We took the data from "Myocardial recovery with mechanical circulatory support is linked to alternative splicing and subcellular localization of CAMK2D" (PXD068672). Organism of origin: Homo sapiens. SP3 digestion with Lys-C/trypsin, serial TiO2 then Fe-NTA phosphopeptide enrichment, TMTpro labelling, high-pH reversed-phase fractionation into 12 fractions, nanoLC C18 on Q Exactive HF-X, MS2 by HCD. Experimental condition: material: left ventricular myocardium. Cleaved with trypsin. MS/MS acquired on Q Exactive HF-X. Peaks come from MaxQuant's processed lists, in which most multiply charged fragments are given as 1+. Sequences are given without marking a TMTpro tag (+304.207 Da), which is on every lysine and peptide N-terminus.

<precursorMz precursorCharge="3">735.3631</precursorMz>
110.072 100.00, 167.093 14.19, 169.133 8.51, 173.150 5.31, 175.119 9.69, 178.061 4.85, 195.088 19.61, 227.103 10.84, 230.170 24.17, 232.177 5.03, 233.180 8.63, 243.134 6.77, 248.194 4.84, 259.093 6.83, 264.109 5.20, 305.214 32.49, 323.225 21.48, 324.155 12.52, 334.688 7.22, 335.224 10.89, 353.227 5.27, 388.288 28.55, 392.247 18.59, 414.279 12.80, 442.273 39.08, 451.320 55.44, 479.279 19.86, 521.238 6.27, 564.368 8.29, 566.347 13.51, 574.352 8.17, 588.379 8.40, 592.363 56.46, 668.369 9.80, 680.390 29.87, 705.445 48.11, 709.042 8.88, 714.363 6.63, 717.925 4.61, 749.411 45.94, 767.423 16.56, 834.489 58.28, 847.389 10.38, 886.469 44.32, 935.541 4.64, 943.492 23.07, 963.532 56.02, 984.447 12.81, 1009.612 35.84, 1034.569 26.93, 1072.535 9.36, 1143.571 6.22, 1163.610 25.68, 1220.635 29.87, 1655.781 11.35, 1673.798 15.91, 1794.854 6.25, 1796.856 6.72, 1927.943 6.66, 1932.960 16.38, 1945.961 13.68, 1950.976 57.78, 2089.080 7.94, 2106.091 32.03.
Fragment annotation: 110.072 (immonium H); 167.093 (int. GH-CO); 195.088 (int. GH); 243.134 (int. LE); 259.093 (int. EE); 305.214 (intact tag); 392.247 (b1+); 451.320 (y1+); 479.279 (b2+); 521.238 (y6++); 564.368 (a3+); 566.347 (y2+); 574.352 (b3-H2O+); 592.363 (b3+); 680.390 (y3+); 705.445 (b4+); 749.411 (y4-H3PO4+); 834.489 (b5+); 847.389 (y4+); 886.469 (y5-H3PO4+); 935.541 (a6+); 943.492 (y6-H3PO4+); 963.532 (b6+); 984.447 (y5+); 1034.569 (b7+); 1072.535 (y7-H3PO4+); 1143.571 (y8-H3PO4+); 1163.610 (b8+); 1220.635 (b9+); 1655.781 (b13-H3PO4+)
Leading candidate: SSLLEEAEGHS[Phospho]NDK
Reliability: very high, 99%
Bond coverage: 13 of 13; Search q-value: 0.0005; Protein match: A-kinase anchor protein SPHKAP (SPHKAP, Q2M3C7); Protein positions: 1450-1463; Residues the ladder does not order: none